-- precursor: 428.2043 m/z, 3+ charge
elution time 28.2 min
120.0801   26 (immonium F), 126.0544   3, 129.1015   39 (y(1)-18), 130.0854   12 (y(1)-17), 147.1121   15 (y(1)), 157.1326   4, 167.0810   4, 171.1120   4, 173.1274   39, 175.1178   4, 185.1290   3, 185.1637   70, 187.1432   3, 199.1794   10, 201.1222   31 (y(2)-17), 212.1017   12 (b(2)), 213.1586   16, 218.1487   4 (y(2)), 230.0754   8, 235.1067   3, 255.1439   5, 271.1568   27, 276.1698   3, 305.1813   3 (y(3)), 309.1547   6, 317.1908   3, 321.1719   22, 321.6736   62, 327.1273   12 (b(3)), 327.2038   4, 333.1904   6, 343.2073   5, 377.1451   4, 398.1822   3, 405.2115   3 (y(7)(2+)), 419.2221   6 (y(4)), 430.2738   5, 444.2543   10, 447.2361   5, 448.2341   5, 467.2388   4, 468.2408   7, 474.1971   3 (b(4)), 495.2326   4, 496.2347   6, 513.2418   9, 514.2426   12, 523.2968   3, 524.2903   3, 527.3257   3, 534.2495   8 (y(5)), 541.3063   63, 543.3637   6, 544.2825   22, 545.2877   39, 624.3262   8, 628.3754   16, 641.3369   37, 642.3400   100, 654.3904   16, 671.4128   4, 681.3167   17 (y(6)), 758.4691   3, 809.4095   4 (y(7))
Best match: PNDFKFDNSAK, probability 99%
PTMs: none
Calculated mass: 1281.5990 Da
Mass error: -6.1 ppm
Bond coverage: 9 of 10
Measured neutral mass: 1281.591 Da
Termini: one end was not made by the enzyme

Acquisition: Proteins were subjected to digestion with trypsin. Peptides were fragmented with HCD and the spectra were recorded on Orbitrap Exploris 480.